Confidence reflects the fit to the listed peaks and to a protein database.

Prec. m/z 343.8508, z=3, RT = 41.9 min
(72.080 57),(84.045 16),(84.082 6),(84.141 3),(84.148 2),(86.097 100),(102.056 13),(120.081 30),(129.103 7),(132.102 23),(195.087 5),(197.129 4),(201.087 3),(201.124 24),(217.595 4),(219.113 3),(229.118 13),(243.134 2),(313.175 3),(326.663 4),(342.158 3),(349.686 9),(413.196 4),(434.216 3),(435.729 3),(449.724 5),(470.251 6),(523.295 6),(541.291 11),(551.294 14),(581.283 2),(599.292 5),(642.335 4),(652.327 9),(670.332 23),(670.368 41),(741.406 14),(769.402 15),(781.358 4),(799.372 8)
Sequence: VEKGHFAEL
Reliability: near certain
Modifications: none
Share of listed intensity explained: 72%
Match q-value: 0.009
Source protein: ATP-dependent RNA helicase DDX24 (DDX24, Q9GZR7)
Position in protein: 477-485
Taxon: Homo sapiens
Precursor neutral mass: 1028.531 Da
Peak labels:
ion	m/z
imm. L/I	86.097
imm. V	72.080
imm. F	120.081
a2	201.124
y1	132.102
imm. E-H2O	84.045
b7	769.402
b5	551.294
a7	741.406
b2	229.118
imm. E	102.056
b6++	349.686
internal-KGHF	470.251
imm. K-NH3	84.082
b8++	449.724
internal-GH	195.087
internal-GHFA	413.196
internal-FA	219.113
internal-GHF	342.158
internal-AE	201.087
y2-H2O	243.134

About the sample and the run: The specimen is from Homo sapiens. The spectra come from peptides that were not subjected to protease digestion. Instrument: orbitrap.